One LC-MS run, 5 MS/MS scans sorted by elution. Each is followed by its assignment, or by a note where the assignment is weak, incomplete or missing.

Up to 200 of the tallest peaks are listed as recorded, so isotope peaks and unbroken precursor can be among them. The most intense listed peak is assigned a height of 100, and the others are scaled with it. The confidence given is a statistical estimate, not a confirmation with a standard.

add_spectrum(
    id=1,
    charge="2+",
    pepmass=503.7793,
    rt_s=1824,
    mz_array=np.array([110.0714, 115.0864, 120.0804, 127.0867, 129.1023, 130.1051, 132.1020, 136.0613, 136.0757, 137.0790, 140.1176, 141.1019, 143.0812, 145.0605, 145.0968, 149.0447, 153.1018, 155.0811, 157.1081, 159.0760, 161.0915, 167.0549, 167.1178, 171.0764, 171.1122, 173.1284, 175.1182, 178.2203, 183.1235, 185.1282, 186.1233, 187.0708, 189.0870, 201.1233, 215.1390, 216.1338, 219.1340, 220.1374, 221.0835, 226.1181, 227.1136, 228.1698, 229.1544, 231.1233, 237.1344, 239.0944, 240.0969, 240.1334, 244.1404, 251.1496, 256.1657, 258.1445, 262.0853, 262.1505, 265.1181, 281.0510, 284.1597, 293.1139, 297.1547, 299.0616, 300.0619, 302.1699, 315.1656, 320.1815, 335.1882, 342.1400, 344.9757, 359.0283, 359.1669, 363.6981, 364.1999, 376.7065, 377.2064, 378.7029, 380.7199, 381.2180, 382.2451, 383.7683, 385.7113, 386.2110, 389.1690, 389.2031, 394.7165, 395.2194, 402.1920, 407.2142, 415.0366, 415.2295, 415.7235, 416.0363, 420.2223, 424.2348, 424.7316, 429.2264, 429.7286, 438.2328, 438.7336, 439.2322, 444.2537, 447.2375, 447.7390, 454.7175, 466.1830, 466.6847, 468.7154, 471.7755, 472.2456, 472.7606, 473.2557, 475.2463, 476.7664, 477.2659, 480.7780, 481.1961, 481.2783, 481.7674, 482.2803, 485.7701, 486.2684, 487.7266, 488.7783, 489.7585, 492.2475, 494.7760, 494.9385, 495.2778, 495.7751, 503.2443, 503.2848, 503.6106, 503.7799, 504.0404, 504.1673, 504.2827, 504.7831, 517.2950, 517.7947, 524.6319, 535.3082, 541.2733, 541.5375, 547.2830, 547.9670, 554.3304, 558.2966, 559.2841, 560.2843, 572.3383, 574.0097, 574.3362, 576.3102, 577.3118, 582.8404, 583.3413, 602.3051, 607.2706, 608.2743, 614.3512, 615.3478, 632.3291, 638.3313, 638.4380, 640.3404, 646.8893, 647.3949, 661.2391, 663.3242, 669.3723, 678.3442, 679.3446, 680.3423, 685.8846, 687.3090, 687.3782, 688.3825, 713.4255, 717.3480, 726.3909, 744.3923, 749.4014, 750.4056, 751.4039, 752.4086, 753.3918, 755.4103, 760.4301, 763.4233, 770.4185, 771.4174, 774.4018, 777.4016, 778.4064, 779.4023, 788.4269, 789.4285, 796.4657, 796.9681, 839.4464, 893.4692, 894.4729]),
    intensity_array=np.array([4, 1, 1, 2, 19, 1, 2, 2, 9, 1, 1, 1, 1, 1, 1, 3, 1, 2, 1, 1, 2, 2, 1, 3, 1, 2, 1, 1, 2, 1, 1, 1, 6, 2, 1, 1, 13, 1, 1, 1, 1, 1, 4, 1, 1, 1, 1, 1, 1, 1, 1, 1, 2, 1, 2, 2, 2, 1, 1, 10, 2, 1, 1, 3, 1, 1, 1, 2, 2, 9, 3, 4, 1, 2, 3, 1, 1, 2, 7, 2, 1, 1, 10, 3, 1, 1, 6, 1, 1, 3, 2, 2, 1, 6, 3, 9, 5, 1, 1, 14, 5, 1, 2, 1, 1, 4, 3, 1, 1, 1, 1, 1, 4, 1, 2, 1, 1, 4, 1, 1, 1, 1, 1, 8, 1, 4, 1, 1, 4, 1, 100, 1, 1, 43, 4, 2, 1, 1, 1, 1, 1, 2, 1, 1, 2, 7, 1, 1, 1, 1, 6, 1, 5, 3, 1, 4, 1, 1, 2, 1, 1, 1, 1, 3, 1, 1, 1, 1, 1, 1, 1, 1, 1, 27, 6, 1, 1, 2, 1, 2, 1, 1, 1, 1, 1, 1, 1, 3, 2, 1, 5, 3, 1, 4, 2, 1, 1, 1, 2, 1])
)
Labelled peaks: y1 +L = 132.10, y2 +S = 219.13, y3 +T = 320.18, y5 +SK = 535.31, y7 +DI = 763.42, b2 +SR = 244.14, b3 +D = 359.17, b5 +IS = 559.28, b6 +K = 687.38, b7 +T = 788.43, b7++ = 394.72, b8++ +S = 438.23, y2-H2O = 201.12, y3-H2O = 302.17, y5-H2O = 517.30, b2-NH3 = 227.11, b3-NH3 = 342.14, b5-H2O = 541.27, b6-H2O = 669.37, b6-H2O++ = 335.19, b7-H2O = 770.42, b7-H2O++ = 385.71, b8-H2O++ = 429.23, a7 = 760.43, prec-H2O++ = 494.78, prec++ = 503.78, y2 iso1 = 220.14, b7-H2O++ iso1 = 386.21, b7++ iso1 = 395.22, b8-H2O++ iso1 = 429.73, b8++ iso1 = 438.73, b8++ iso2 = 439.23, prec-H2O++ iso1 = 495.28, prec-H2O++ iso2 = 495.78, prec++ iso1 = 504.28, prec++ iso2 = 504.78, b5 iso1 = 560.28, b6 iso1 = 688.38, b7-H2O iso1 = 771.42, b7 iso1 = 789.43
Proposed peptide: SRDISKTSL, probable, 95%
Cleavages seen: 7 of 8
Order not fixed by the main ion series: S1-R2

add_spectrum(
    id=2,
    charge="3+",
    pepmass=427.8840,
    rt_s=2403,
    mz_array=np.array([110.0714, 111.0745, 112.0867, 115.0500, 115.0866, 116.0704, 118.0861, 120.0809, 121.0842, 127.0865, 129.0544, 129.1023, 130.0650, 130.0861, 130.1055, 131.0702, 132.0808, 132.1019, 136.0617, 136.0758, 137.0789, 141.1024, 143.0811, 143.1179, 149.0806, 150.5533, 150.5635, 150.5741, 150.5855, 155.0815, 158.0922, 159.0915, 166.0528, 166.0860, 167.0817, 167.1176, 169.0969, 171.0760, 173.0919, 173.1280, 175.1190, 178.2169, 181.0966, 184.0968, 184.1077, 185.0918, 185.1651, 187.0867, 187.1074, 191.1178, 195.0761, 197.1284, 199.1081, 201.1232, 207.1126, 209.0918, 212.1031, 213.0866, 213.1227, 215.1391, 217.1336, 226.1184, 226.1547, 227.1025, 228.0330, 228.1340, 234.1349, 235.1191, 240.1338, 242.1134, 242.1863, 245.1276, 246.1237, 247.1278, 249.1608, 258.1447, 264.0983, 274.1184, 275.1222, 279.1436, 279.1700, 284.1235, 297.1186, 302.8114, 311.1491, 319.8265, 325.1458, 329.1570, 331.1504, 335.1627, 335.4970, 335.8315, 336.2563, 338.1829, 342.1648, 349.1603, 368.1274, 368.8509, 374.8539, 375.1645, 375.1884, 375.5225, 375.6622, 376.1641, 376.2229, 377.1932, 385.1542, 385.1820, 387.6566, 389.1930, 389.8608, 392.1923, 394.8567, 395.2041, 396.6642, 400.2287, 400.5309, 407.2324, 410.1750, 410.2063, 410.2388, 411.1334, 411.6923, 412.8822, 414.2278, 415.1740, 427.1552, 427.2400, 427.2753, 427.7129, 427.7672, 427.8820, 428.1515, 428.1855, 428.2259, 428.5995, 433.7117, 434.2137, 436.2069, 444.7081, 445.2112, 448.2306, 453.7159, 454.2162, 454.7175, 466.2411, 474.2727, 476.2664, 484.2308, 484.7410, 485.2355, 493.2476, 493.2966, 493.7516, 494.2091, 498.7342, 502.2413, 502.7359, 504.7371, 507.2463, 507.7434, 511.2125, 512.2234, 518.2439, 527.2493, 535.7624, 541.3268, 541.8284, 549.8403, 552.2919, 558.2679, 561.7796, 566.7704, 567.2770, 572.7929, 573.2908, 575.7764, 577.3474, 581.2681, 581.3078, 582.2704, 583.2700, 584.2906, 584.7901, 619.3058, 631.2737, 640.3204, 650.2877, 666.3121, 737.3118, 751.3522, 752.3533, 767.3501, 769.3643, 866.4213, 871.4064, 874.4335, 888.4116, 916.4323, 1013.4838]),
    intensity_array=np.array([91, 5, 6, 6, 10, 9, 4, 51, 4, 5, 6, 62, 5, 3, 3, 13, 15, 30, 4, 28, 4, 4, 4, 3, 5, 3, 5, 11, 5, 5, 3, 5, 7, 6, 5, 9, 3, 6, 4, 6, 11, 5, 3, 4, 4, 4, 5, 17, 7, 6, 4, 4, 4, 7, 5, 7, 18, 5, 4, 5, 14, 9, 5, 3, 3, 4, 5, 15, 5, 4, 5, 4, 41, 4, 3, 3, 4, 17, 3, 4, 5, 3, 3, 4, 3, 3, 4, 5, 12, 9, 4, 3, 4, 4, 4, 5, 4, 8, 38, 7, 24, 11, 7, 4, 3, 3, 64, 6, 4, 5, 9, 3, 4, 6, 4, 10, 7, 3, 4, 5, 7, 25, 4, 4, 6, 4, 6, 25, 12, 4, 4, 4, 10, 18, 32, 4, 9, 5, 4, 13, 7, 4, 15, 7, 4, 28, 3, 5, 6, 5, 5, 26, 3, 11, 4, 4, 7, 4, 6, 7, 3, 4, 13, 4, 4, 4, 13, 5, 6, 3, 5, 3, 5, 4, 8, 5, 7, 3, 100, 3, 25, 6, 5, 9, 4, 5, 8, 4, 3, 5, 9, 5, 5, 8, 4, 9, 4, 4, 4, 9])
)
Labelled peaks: y1 +L = 132.10, y2 +F = 279.17, y3 +P = 376.22, y9++ = 572.79, b2 +HP = 235.12, b3 +N = 349.16, b4 +Y = 512.22, b5++ +H = 325.15, b6++ +K = 389.19, b7++ +E = 453.72, b8++ +P = 502.24, b9++ +F = 575.78, b3-H2O = 331.15, b5-H2O = 631.27, b7-H2O = 888.41, b7-H2O++ = 444.71, b9-H2O++ = 566.77, a4 = 484.23, prec+++ = 427.88, int. PNY = 375.16, int. HKE-H2O = 377.19, int. HKE = 395.20, int. NYH = 415.17, int. YHKE = 558.27, int. PNYHK = 640.32, int. PNYHKE = 769.36, imm(H) = 110.07, imm(F) = 120.08, imm(Y) = 136.08, imm(H) iso1 = 111.07, imm(F) iso1 = 121.08, imm(Y) iso1 = 137.08, b7-H2O++ iso1 = 445.21, b7++ iso1 = 454.22, b7++ iso2 = 454.72, b9-H2O++ iso1 = 567.28, y9++ iso1 = 573.29
Proposed peptide: HPNYHKEPFL, confident, 98%
Cleavages seen: 9 of 9
Order not fixed by the main ion series: none

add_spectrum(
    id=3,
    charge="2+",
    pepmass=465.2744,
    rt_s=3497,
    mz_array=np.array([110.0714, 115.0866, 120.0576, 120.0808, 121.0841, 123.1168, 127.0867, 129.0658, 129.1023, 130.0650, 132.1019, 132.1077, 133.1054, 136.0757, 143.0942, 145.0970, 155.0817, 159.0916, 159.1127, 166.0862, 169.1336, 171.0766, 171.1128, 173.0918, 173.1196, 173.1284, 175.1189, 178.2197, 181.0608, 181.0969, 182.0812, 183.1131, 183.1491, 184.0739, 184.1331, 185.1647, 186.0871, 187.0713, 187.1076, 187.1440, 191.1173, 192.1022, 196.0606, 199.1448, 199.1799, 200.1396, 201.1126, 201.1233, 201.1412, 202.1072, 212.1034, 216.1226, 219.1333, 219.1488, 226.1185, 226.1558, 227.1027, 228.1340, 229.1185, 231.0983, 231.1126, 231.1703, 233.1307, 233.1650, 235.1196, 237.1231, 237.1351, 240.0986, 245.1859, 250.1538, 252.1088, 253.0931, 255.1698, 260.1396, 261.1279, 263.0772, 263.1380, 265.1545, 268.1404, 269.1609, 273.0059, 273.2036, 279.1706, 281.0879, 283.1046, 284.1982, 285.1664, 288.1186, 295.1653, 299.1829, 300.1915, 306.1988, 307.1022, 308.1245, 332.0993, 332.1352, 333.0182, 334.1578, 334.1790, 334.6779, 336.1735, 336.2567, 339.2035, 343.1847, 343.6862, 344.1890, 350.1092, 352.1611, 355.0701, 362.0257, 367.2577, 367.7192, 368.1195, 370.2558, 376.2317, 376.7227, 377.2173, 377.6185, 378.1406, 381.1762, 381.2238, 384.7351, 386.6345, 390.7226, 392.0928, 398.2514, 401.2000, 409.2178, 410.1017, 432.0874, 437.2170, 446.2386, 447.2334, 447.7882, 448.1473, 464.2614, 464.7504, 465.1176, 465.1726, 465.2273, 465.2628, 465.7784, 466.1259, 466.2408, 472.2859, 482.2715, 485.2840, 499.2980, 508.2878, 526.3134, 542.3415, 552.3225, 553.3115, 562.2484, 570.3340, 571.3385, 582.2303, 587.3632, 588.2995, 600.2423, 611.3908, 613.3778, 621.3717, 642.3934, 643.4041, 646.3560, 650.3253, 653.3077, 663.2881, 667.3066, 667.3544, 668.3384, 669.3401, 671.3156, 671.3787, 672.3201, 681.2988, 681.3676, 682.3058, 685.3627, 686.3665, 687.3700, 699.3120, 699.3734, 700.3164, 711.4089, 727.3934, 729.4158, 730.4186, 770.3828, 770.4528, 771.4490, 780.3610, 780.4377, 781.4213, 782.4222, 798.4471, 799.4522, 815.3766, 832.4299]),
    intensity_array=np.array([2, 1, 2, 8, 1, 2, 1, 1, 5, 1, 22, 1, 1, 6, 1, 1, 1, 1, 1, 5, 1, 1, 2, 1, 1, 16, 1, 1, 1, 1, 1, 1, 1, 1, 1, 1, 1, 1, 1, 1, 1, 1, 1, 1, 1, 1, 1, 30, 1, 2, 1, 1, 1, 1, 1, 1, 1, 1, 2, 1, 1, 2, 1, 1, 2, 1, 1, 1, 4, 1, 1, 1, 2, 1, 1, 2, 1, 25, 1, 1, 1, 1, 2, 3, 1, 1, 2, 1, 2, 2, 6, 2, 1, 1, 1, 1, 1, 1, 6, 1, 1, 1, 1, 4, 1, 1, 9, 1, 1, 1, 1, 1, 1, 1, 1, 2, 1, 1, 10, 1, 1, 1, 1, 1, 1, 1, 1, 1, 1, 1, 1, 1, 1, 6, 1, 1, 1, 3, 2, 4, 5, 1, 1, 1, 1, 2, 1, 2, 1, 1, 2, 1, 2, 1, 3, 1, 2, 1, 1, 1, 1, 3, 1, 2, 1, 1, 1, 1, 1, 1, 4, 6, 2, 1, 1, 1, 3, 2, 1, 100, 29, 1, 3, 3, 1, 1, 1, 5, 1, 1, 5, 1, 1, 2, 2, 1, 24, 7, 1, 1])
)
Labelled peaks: y1 +L = 132.10, y2 +L = 245.19, b2 +QR = 285.17, b3 +I = 398.25, b4 +T = 499.30, b4++ = 250.15, b5 +A = 570.33, b6 +D = 685.36, b6++ = 343.18, b7 +L = 798.45, b2-NH3 = 268.14, b3-NH3 = 381.22, b4-NH3 = 482.27, b5-H2O = 552.32, b5-NH3 = 553.31, b6-H2O = 667.35, b6-NH3 = 668.34, b6-H2O++ = 334.18, b7-H2O = 780.44, b7-NH3 = 781.42, b7-H2O++ = 390.72, a3 = 370.26, a5 = 542.34, a7 = 770.45, int. TA-CO = 145.10, int. TA-H2O = 155.08, int. TA = 173.09, int. AD = 187.07, int. DL-CO = 201.12, int. DL = 229.12, int. TAD = 288.12, int. ITAD = 401.20, y1 iso1 = 133.11, b6-H2O++ iso1 = 334.68, b6++ iso1 = 343.69, b5 iso1 = 571.34, b6-NH3 iso1 = 669.34, b6 iso1 = 686.37, b6 iso2 = 687.37, a7 iso1 = 771.45, b7-NH3 iso1 = 782.42, b7 iso1 = 799.45
Proposed peptide: QRITADLL, probable, 90%
Cleavages seen: 6 of 7
Order not fixed by the main ion series: Q1-R2

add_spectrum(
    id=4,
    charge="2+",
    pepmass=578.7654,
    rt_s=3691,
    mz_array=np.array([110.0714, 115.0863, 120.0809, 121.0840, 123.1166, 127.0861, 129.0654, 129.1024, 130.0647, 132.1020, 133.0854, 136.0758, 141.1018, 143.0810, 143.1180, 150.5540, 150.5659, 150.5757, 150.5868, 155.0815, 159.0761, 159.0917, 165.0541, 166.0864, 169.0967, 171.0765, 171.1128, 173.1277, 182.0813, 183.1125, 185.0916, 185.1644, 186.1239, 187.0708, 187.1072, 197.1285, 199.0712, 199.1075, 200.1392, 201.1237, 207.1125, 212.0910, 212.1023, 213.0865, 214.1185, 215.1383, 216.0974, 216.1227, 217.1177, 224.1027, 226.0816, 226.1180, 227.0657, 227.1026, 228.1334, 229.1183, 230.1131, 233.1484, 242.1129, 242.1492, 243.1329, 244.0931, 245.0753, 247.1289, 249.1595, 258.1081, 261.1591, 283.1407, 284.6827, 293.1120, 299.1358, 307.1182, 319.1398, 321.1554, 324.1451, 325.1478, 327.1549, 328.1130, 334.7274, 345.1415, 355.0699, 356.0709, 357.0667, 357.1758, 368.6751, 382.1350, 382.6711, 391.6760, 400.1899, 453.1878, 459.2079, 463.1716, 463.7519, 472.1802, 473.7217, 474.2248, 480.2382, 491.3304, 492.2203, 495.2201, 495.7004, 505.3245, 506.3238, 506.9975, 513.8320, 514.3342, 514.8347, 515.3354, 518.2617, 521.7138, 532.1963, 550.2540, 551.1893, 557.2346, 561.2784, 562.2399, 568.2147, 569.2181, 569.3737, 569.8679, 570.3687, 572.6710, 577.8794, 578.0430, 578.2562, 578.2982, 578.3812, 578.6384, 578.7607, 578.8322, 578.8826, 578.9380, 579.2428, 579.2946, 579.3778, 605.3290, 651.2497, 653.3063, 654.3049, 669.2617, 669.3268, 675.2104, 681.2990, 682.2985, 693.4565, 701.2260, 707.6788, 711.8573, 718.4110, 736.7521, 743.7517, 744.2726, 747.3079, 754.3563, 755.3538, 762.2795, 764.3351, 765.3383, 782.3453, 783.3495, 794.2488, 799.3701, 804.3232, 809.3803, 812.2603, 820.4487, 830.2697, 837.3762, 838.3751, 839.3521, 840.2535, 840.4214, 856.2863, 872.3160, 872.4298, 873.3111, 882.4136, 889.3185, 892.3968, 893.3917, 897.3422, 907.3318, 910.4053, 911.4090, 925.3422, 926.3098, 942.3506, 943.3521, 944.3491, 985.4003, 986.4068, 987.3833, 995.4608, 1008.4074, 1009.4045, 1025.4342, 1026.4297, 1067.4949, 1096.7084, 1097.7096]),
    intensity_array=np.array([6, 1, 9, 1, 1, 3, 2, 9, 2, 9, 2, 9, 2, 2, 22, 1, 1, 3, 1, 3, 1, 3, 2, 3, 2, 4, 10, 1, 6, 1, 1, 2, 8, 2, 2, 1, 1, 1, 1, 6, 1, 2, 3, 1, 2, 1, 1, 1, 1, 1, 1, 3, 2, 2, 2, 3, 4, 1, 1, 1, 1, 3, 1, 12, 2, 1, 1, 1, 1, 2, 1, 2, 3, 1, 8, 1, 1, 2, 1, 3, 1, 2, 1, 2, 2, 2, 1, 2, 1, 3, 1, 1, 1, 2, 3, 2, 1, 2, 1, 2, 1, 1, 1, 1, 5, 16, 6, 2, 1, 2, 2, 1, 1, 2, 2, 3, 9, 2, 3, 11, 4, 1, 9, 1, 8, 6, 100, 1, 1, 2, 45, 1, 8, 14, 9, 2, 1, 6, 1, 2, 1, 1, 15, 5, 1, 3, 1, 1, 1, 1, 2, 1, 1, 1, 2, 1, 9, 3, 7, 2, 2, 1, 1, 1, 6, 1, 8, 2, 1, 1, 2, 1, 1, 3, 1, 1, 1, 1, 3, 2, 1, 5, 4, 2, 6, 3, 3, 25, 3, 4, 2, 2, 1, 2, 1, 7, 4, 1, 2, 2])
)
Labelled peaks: y1 +L = 132.10, y2 +D = 247.13, b2 +WH = 324.15, b3 +E = 453.19, b4 +D = 568.21, b5 +I = 681.30, b6 +T = 782.35, b6++ = 391.68, b7 +Q = 910.41, b8 +D = 1025.43, y2-H2O = 229.12, y3-H2O = 357.18, y4-NH3 = 459.21, b6-H2O = 764.34, b6-H2O++ = 382.67, b7-H2O = 892.40, b8-NH3 = 1008.41, a5 = 653.31, a6 = 754.36, a7 = 882.41, int. TQD = 345.14, int. HED = 382.14, int. HEDI = 495.22, imm(H) = 110.07, imm(W) = 159.09, b2 iso1 = 325.15, b4 iso1 = 569.22, a5 iso1 = 654.30, b5 iso1 = 682.30, b6-H2O iso1 = 765.34, b6 iso1 = 783.35, b7 iso1 = 911.41, b8-NH3 iso1 = 1009.40, b8 iso1 = 1026.43
Proposed peptide: WHEDITQDL, confident, 98%
Cleavages seen: 7 of 8
Order not fixed by the main ion series: W1-H2

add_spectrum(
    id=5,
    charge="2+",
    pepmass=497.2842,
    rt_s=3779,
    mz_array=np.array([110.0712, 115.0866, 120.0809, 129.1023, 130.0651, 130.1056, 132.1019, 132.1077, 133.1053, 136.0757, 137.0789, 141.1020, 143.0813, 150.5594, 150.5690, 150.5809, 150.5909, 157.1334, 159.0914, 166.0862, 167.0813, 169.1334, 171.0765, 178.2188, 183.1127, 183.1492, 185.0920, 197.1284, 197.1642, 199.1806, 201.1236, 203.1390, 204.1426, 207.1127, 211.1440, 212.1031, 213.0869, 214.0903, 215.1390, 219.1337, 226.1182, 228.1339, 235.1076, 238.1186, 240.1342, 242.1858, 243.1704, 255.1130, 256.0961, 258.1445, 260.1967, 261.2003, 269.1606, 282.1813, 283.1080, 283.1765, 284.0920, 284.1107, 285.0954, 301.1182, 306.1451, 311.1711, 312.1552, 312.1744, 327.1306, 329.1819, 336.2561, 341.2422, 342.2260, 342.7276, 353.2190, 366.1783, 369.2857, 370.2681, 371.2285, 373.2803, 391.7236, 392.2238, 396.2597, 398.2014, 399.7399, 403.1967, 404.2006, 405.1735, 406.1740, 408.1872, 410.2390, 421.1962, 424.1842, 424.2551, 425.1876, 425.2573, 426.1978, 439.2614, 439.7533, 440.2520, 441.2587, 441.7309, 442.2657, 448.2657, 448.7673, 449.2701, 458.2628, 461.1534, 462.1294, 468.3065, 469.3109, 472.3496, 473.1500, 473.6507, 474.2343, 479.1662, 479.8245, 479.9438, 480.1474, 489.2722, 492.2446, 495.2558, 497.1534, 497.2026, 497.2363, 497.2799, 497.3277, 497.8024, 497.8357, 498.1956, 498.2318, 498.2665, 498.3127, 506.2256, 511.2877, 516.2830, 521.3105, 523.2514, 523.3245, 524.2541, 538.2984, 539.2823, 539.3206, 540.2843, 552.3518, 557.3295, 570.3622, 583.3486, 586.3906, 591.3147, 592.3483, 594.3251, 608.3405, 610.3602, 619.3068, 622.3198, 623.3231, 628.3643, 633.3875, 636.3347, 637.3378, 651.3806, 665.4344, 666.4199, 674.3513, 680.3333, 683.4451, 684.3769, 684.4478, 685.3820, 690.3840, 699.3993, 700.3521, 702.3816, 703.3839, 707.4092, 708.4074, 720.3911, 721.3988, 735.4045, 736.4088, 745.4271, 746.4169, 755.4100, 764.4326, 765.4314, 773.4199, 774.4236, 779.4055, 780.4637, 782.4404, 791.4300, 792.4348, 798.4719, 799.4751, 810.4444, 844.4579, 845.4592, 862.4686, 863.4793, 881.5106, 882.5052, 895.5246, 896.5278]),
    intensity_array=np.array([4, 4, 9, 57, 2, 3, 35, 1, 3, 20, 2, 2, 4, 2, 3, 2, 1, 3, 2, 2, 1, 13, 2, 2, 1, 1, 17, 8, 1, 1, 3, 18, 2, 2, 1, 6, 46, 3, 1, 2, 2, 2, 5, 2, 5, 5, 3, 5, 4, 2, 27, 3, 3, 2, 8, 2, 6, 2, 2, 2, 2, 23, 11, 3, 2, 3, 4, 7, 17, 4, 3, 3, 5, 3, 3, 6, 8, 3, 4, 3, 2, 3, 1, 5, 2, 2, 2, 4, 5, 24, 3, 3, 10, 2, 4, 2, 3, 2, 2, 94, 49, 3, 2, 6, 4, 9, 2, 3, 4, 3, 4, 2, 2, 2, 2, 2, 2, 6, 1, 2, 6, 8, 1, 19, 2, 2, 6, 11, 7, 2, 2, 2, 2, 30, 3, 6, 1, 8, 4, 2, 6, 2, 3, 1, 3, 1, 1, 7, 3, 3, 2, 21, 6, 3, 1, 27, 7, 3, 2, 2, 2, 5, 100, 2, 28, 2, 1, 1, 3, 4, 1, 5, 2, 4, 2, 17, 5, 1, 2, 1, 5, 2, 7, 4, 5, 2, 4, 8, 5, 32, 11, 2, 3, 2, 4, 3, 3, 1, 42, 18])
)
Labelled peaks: y1 +L = 132.10, y2 +A = 203.14, b2 +EK = 258.14, b3 +L = 371.23, b4 +S = 458.26, b5 +V = 557.33, b6 +Y = 720.39, b7 +A = 791.43, b8 +A = 862.47, b2-H2O = 240.13, b3-H2O = 353.22, b5-H2O = 539.32, b6-H2O = 702.38, b7-H2O = 773.42, b8-H2O = 844.46, imm(Y) = 136.08, y1 iso1 = 133.11, imm(Y) iso1 = 137.08, y2 iso1 = 204.14, b6-H2O iso1 = 703.38, b6 iso1 = 721.40, b7-H2O iso1 = 774.42, b7 iso1 = 792.43, b8-H2O iso1 = 845.46, b8 iso1 = 863.48
Proposed peptide: EKLSVYAAL, likely, 65%
Probably co-isolated: VPDPNVIKL/2 at m/z 497.80, with b2 = 197.13, y2 = 260.20, b3 = 312.16, y3 = 373.28, y4 = 472.35, b5 = 523.25, y5 = 586.39, b6 = 622.32, y6 = 683.45, b7 = 735.40, y7 = 798.47, y8 = 895.52

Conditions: Origin (species): Homo sapiens. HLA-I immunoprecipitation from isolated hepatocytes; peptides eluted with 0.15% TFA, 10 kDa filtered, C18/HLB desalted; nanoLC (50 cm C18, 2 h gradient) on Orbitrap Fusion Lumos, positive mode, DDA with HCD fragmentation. Sample conditions: extract: HLA-I bound peptides (immunoprecipitation). The samples were not digested with a protease. Fragment spectra were generated by HCD and measured on Orbitrap Fusion Lumos.